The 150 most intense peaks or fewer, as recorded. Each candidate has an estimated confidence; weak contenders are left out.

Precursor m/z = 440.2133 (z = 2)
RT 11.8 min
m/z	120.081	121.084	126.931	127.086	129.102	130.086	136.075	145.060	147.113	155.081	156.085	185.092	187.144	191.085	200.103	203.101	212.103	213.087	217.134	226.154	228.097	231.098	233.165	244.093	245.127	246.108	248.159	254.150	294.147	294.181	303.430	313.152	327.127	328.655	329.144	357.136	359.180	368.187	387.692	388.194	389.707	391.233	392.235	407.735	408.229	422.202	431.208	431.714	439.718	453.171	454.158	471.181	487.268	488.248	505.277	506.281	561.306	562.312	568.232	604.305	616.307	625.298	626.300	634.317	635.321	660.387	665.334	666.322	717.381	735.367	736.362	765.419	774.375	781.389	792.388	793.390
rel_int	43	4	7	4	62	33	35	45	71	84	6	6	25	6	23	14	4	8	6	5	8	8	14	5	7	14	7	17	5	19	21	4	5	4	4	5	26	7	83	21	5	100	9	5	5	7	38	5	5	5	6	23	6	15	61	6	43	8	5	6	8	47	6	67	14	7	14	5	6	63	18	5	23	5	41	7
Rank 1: SGTENPFK (confidence 99%)
Modified residues: none
Calculated monoisotopic mass: 878.4134 Da
Mass error: -1.5 ppm
Share of listed intensity explained: 66%
Bonds covered: 7 of 7
Observed mass: 878.412 Da
Order not shown by the fragments: none
Fragment annotation: imm. F = 120.081, imm. F 13C = 121.084, y1-H2O = 129.102, y1-NH3 = 130.086, b2 = 145.060, y1 = 147.113, internal TE-CO = 203.101, internal NP = 212.103, internal TE-H2O = 213.087, internal PF-CO = 217.134, b3-H2O = 228.097, internal TE = 231.098, internal EN = 244.093, internal PF = 245.127, b3 = 246.108, y2 = 294.181, b4-H2O = 357.136, y6-H2O^2+ = 359.180, y6^2+ = 368.187, y7-H2O^2+ = 387.692, y7-H2O^2+ 13C = 388.194, y3 = 391.233, y3 13C = 392.235, prec-H2O^2+ = 431.208, b5-H2O = 471.181, y4-H2O = 487.268, y4-NH3 = 488.248, y4 = 505.277, y4 13C = 506.281, b6-H2O = 568.232, y5-H2O = 616.307, y5 = 634.317, y5 13C = 635.321, y6 = 735.367, y7-H2O = 774.375, y7 = 792.388, y7 13C = 793.390

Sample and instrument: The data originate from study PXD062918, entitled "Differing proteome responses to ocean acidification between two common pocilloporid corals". Source organism: Stylophora pistillata. The study asks how two pocilloporid corals, Stylophora pistillata and Pocillopora damicornis, adjust their proteomes to ocean acidification. Colonies were kept for about two months in seawater at control (~480 ppm), moderate (~940 ppm) or high (~2800 ppm) pCO2, and whole-body tissue was analysed by label-free quantitative proteomics with three or more replicates per species and treatment. Sample details: material: whole body tissue; treatment: seawater pCO2 ~940 ppm; time: 62 days; medium: seawater at 28 C; method: Q Exactive HF, label-free. The sample was digested using trypsin. Precursors were fragmented using HCD.